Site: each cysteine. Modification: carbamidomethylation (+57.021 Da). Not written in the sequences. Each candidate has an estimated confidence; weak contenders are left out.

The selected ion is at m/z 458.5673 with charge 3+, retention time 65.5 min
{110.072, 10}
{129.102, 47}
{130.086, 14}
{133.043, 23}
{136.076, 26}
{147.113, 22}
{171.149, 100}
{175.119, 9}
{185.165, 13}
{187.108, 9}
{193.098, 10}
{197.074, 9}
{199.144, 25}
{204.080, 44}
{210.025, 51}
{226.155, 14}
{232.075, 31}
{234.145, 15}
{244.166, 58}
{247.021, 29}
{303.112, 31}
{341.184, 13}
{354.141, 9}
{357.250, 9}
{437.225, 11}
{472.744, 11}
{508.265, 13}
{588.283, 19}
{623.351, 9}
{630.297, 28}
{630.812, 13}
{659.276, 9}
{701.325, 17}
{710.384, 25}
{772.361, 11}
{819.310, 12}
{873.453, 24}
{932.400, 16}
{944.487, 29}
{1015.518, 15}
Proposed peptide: VVCAAYSHELPK, near certain, 99%
Mods: only the fixed ones; Molecular formula: C61H96N16O18S; Precursor mass error: -0.6 ppm; Bonds covered: 9 of 11
Interpreted peaks: 110.072: immonium H, 129.102: y1-H2O, 130.086: y1-NH3, 133.043: immonium C(cam), 136.076: immonium Y, 147.113: y1, 171.149: a2, 199.144: b2, 204.080: internal-CA-CO, 226.155: y2-H2O, 232.075: internal-CA, 244.166: y2, 303.112: internal-CAA, 354.141: internal-SHE, 357.250: y3, 437.225: y7++, 472.744: y8++, 508.265: y9++, 588.283: y10++, 623.351: y5, 710.384: y6, 873.453: y7, 944.487: y8, 1015.518: y9

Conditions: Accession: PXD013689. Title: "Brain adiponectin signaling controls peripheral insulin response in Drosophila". Source organism: Drosophila melanogaster. Recorded for this sample: material: whole larvae lysate; extract: anti-Myc immunoprecipitation. Enzyme: trypsin. Source instrument: Q Exactive.